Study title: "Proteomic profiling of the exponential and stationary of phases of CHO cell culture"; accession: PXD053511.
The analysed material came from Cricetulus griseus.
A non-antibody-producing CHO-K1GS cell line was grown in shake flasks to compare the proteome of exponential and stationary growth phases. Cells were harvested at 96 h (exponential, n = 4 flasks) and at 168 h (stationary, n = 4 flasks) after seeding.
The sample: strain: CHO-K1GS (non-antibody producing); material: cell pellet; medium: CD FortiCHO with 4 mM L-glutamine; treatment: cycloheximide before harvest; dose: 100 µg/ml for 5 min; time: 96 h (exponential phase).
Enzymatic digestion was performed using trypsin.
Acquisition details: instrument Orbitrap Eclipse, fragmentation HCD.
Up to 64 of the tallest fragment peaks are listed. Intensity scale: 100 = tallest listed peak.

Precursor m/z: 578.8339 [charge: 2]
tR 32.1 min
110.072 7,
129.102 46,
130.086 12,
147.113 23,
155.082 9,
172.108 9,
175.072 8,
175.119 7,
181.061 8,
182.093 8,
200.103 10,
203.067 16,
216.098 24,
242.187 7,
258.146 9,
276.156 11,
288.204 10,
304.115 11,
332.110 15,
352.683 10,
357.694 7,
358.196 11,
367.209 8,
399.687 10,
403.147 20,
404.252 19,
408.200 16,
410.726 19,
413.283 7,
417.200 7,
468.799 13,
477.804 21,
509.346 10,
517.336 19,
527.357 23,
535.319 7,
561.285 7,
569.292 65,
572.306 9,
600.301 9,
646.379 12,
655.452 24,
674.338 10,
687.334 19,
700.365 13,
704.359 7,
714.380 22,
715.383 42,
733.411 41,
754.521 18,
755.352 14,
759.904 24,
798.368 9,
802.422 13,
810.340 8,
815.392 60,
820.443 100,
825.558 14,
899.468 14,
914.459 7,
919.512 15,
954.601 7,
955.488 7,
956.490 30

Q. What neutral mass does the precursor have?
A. Multiplying (m/z − 1.00728) by 2 gives a neutral mass of 1155.653 Da.

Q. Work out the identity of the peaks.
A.
y1-H2O	129.102
y1-NH3	130.086
y1	147.113
a2	175.072
b2	203.067
y2-H2O	242.187
a3	304.115
b3	332.110
b4	403.147
y8++	413.283
y9-H2O++	468.799
y9++	477.804
y5	527.357
y10++	535.319
y6	655.452
y7	754.521
y8	825.558
y9	954.601

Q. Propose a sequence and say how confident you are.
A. SDEAVKPLGIK
Conf.: 99%
Apparently also in the isolation window: SQDKLDQVSSEIKEK [z=3] - b2 216.098, y2 276.156, y3 404.252, y4 517.336, b5 572.306, y5 646.379, b6 687.334, y6 733.411, b7 815.392, y7 820.443, b8 914.459, y8 919.512